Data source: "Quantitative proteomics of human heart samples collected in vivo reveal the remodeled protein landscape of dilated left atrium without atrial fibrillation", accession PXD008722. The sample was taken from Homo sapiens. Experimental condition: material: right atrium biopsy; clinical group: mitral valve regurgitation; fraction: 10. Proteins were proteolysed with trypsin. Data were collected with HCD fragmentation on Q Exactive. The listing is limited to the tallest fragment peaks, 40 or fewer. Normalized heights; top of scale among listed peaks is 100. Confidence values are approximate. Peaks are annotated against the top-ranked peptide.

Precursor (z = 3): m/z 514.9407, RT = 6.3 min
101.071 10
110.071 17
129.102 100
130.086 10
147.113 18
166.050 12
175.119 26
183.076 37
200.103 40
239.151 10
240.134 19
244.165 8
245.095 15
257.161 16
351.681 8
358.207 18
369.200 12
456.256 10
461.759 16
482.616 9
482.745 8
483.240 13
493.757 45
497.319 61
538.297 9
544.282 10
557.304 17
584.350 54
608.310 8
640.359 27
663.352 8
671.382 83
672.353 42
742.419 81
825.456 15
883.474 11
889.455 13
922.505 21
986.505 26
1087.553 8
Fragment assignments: 147.113 -> y1+ | 244.165 -> y2+ | 497.319 -> y4+ | 584.350 -> y5+ | 671.382 -> y6+ | 742.419 -> y7+ | 889.455 -> y8+ | 986.505 -> y9+ | 493.757 -> y9++ | 1087.553 -> y10+ | 544.282 -> y10++ | 608.310 -> y11++ | 672.353 -> y12++ | 200.103 -> b2+ | 456.256 -> b4+ | 557.304 -> b5+ | 129.102 -> y1-H2O+ | 130.086 -> y1-NH3+ | 825.456 -> y8-CH4SO+ | 922.505 -> y9-CH4SO+ | 461.759 -> y9-CH4SO++ | 640.359 -> y12-CH4SO++ | 663.352 -> y12-H2O++ | 183.076 -> b2-NH3+ | 245.095 -> int(PM[+15.9949]) | 257.161 -> int(QK) | 358.207 -> int(KQT) | 101.071 -> imm. Q
First choice: AQKQTPM[+15.9949]ASSPRPK
Confidence: 0.99
Mods: oxidation on M7; Mass error: +1.2 ppm; Matched intensity: 84%; Cleavages seen: 11 of 13; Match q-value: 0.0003; Measured neutral mass: 1541.800 Da